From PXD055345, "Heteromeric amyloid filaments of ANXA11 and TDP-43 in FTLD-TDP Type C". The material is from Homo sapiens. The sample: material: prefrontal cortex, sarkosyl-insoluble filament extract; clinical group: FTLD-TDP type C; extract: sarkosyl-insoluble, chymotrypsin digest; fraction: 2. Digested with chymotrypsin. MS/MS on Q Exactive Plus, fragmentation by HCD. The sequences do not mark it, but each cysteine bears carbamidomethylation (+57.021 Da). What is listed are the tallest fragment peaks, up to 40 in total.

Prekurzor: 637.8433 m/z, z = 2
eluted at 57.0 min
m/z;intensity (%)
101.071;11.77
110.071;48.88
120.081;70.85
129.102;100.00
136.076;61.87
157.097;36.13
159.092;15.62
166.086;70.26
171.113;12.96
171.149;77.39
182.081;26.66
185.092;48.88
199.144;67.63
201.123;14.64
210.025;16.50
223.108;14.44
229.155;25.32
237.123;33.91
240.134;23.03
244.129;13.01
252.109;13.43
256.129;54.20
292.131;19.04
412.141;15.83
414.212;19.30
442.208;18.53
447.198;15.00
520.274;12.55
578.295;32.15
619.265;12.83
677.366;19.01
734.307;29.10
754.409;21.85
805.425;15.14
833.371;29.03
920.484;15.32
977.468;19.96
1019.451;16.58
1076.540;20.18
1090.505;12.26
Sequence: VVVGDGAVGKTCL - very strong
Mods: only the fixed ones
Formula: C54H95N15O18S
Matched intensity: 24%
Bonds covered: 7 of 12
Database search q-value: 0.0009
Cleavage: one end was not made by the enzyme
Fragment matches: 171.15 (a2) | 199.14 (b2) | 292.13 (y2) | 578.30 (y5) | 677.37 (y6) | 754.41 (b9) | 805.43 (y8) | 977.47 (y10) | 1076.54 (y11)